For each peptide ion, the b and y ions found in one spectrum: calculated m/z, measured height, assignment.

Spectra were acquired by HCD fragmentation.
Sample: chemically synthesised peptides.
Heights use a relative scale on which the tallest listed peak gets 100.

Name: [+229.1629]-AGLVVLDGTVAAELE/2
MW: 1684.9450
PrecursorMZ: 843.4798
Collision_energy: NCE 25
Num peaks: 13
148.0604 44 y1
261.1445 100 y2
532.2613 22 y5
570.3813 28 b4
631.3297 17 y6
669.4497 50 b5
782.5338 61 b6
897.5607 50 b7
1055.6299 67 b9
1154.6982 72 b10
1225.7354 56 b11
1296.7725 28 b12
1425.8151 33 b13

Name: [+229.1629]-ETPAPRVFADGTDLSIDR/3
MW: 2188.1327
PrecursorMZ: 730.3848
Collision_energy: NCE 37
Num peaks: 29
175.1190 82 y1
290.1459 3 y2
359.2128 21 b1
403.2299 2 y3
441.2558 15 b6++
460.2605 16 b2
490.2620 2 y4
490.7899 3 b7++
564.3242 6 b8++
599.8427 6 b9++
603.3461 48 y5
628.3503 30 b4
657.3562 100 b10++
685.8669 3 b11++
718.3730 6 y6
725.4031 2 b5
793.9042 53 b13++
819.4207 4 y7
850.4463 8 b14++
865.4470 14 y16++
876.4421 72 y8
893.9623 14 b15++
915.9709 16 y17++
950.5043 4 b16++
991.4691 16 y9
1008.0178 21 b17++
1062.5062 10 y10
1209.5746 10 y11
1308.6431 8 y12

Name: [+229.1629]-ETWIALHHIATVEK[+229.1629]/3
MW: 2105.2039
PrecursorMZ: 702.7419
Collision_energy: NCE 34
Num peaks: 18
376.2757 30 y1
505.3183 28 y2
513.8109 33 y7++
540.8056 41 b7++
582.3403 9 y8++
604.3867 16 y3
609.3351 50 b8++
646.3398 11 b3
665.8771 23 b9++
701.3956 12 b10++
705.4344 31 y4
759.4238 12 b4
776.4716 100 y5
830.4610 50 b5
889.5556 45 y6
943.5450 60 b6
1026.6145 14 y7
1080.6040 26 b7

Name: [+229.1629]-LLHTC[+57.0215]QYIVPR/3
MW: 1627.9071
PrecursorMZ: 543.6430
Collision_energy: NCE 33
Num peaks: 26
175.1190 18 y1
272.1717 53 y2
297.2023 80 b3++
343.2543 26 b1
347.7261 60 b4++
371.2401 49 y3
427.7414 44 b5++
456.3383 100 b2
468.2420 12 y7++
484.3242 80 y4
491.7707 78 b6++
518.7659 7 y8++
573.3024 46 b7++
587.2953 7 y9++
593.3973 68 b3
629.8444 15 b8++
643.8373 2 y10++
647.3875 92 y5
679.3786 3 b9++
694.4449 12 b4
727.9050 3 b10++
775.4461 65 y6
854.4756 5 b5
935.4767 36 y7
982.5342 1 b6
1036.5244 14 y8

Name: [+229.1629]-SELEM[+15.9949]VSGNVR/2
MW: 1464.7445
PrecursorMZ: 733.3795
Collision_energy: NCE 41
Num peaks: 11
175.1190 91 y1
274.1874 15 y2
317.2022 35 b1
388.2303 7 y3
445.2518 29 y4
446.2448 95 b2
532.2838 17 y5
559.3289 52 b3
631.3522 27 y6
688.3715 100 b4
835.4069 10 b5

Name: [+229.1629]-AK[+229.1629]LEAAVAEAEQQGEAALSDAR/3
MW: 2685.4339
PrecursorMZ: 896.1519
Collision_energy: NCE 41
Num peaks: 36
175.1190 17 y1
246.1561 91 y2
301.2073 5 b1
329.7362 5 b2++
361.1830 4 y3
386.2783 5 b3++
448.2150 7 y4
450.7996 48 b4++
486.3181 58 b5++
521.8367 100 b6++
561.2991 7 y5
571.3709 56 b7++
606.8895 39 b8++
632.3362 8 y6
658.4652 7 b2
671.4108 33 b9++
703.3734 15 y7
706.9293 10 b10++
771.4506 4 b11++
832.4159 3 y8
835.4799 1 b12++
889.4374 16 y9
900.5919 9 b4
971.6290 9 b5
1017.4960 6 y10
1042.6661 12 b6
1141.7345 6 b7
1145.5546 4 y11
1212.7716 3 b8
1274.5972 3 y12
1341.8142 3 b9
1345.6343 4 y13
1412.8513 1 b10
1474.6769 2 y14
1541.8939 1 b11
1545.7140 2 y15

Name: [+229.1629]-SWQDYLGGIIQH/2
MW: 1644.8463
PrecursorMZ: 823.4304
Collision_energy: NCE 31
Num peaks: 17
156.0768 100 y1
284.1353 19 y2
317.2022 6 b1
397.2194 15 y3
503.2816 6 b2
567.3250 3 y5
624.3464 5 y6
631.3401 8 b3
737.4304 3 y7
746.3671 36 b4
909.4304 20 b5
1022.5145 20 b6
1079.5359 7 b7
1136.5574 43 b8
1249.6415 34 b9
1362.7255 20 b10
1490.7841 10 b11

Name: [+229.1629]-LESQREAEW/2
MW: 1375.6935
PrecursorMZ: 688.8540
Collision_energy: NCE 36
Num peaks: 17
205.0972 39 y1
334.1397 6 y2
343.2543 49 b1
422.2479 49 b5++
472.2969 86 b2
486.7692 39 b6++
522.2878 29 b7++
559.3289 37 b3
586.8091 100 b8++
687.3875 55 b4
690.3206 14 y5
818.3792 10 y6
905.4112 80 y7
972.5312 4 b6
1034.4537 90 y8
1043.5682 4 b7
1172.6108 8 b8

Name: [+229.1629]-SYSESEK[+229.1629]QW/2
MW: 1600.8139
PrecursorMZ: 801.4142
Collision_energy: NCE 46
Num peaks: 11
205.0972 6 y1
317.2022 100 b1
480.2656 52 b2
567.2976 54 b3
635.3400 6 b7++
690.4136 20 y3
696.3402 70 b4
783.3722 42 b5
819.4562 4 y4
906.4882 11 y5
912.4148 36 b6

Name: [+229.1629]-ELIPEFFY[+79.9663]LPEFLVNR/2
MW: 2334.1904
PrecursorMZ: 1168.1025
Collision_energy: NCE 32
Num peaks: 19
175.1190 9 y1
289.1619 7 y2
359.2128 28 b1
388.2303 6 y3
472.2969 76 b2
501.3144 5 y4
585.3809 100 b3
648.3828 11 y5
811.4763 8 b5
874.4781 10 y7
958.5447 3 b6
987.5622 2 y8
1105.6132 5 b7
1230.5918 3 y9
1348.6428 2 b8
1377.6603 5 y10
1461.7268 3 b9
1524.7286 5 y11
1750.8241 23 y13

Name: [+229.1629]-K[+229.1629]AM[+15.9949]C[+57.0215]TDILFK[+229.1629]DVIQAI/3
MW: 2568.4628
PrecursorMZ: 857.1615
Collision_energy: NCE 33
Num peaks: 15
132.1019 18 y1
203.1390 21 y2
331.1976 32 y3
533.7931 18 b5++
591.3066 100 b6++
647.8486 79 b7++
704.3906 96 b8++
777.9249 36 b9++
956.5538 25 b10++
1014.0673 36 b11++
1015.6349 25 y7
1063.6014 36 b12++
1120.1436 54 b13++
1184.1729 18 b14++
1275.7874 21 y9

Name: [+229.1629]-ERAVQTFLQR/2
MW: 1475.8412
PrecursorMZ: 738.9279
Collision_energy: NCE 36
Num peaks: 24
175.1190 100 y1
303.1775 9 y2
359.2128 16 b1
407.2426 7 b5++
416.2616 7 y3
457.7665 18 b6++
515.3139 17 b2
531.3007 43 b7++
559.8251 44 y9++
563.3300 8 y4
586.3510 5 b3
587.8427 33 b8++
651.8720 40 b9++
664.3777 8 y5
685.4194 7 b4
792.4363 10 y6
813.4780 8 b5
891.5047 12 y7
914.5257 8 b6
962.5418 41 y8
1061.5941 22 b7
1118.6429 4 y9
1174.6782 27 b8
1302.7367 55 b9

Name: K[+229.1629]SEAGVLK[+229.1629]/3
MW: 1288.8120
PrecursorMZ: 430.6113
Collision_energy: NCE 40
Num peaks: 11
245.1835 3 y2++
376.2757 100 y1
445.2972 19 b2
489.3598 93 y2
574.3398 32 b3
588.4282 5 y3
645.3769 6 b4
645.4497 7 y4
702.3984 39 b5
716.4868 2 y5
801.4668 3 b6